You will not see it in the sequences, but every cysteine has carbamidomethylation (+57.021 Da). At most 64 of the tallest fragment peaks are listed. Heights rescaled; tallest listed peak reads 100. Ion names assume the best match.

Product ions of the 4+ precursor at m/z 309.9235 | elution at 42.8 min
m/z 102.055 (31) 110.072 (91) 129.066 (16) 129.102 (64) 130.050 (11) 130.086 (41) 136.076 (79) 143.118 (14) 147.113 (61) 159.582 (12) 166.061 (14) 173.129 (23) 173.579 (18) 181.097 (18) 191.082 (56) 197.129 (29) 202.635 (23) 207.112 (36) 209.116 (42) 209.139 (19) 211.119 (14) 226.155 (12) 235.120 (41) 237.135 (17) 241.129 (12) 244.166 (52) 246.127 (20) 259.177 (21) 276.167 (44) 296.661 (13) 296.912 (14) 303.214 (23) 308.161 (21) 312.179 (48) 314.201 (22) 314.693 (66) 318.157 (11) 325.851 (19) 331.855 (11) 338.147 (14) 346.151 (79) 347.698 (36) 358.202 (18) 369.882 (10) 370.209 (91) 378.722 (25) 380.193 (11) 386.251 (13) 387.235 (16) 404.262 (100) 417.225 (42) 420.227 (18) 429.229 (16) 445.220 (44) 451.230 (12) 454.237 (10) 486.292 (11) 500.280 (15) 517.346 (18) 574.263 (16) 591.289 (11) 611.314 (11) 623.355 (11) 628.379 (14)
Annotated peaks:
| m/z | ion |
|---|---|
| 147.113 | y(1) |
| 303.214 | y(2) |
| 404.262 | y(3) |
| 202.635 | y(3)++ |
| 517.346 | y(4) |
| 259.177 | y(4)++ |
| 369.882 | y(9)+++ |
| 129.102 | y(1)-H2O |
| 130.086 | y(1)-NH3 |
| 386.251 | y(3)-H2O |
| 387.235 | y(3)-NH3 |
| 628.379 | y(5)-NH3 |
| 314.201 | y(5)-H2O++ |
| 314.693 | y(5)-NH3++ |
| 378.722 | y(6)-H2O++ |
| 346.151 | b(3)-H2O |
| 173.579 | b(3)-H2O++ |
| 445.220 | b(4)-H2O |
| 574.263 | b(5)-H2O |
| 102.055 | a(1) |
| 591.289 | int. PHVEQ |
| 110.072 | imm(H) |
Suggested sequence: EPHVEQITRK, confident
Precursor error: +2.1 ppm | Cleavages seen: 5 of 9 | Protein: Peroxynitrite isomerase THAP4 (THAP4, Q8WY91) | Position in protein: 533-542 | Organism: Homo sapiens | Observed mass: 1235.665 Da

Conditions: Biological source: Homo sapiens. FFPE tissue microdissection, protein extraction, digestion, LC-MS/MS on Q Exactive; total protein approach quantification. Sample conditions: material: colorectal tissue, microdissected cells (FFPE); clinical group: normal mucosa. Cleaved with trypsin. MS2 fragmentation method: HCD.